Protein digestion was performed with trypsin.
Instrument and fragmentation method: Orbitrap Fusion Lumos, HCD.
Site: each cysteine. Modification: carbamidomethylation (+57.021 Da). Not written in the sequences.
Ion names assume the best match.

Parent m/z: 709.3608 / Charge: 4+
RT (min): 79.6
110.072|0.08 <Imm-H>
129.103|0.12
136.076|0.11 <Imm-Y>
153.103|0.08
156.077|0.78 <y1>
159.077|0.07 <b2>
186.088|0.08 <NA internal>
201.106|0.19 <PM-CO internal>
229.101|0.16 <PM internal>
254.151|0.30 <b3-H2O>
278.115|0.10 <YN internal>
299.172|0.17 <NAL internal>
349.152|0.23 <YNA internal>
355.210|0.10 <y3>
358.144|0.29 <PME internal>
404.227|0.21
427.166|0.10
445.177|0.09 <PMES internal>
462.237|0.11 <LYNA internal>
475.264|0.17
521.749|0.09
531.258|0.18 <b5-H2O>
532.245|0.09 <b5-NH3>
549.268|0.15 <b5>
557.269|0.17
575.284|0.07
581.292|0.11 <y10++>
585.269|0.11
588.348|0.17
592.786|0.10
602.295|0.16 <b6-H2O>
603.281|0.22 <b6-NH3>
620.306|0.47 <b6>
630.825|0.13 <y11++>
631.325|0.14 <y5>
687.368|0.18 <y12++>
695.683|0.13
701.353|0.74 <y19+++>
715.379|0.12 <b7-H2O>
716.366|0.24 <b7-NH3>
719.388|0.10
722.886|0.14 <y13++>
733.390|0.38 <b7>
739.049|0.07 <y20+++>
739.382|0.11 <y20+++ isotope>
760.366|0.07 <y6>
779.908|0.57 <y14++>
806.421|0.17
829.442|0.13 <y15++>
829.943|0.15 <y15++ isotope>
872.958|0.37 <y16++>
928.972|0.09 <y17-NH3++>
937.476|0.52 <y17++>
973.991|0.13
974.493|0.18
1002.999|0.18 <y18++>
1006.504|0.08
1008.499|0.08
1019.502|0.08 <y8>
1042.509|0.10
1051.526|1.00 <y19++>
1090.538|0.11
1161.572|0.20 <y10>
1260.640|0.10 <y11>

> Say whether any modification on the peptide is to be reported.
No, none to report.

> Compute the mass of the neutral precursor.
In daltons, 2833.414, from (m/z − 1.00728) × 4.

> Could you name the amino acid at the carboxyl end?
The residue is histidine (H).

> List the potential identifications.
ASLYNALPMESVNALVAAMKEFEAKH, firm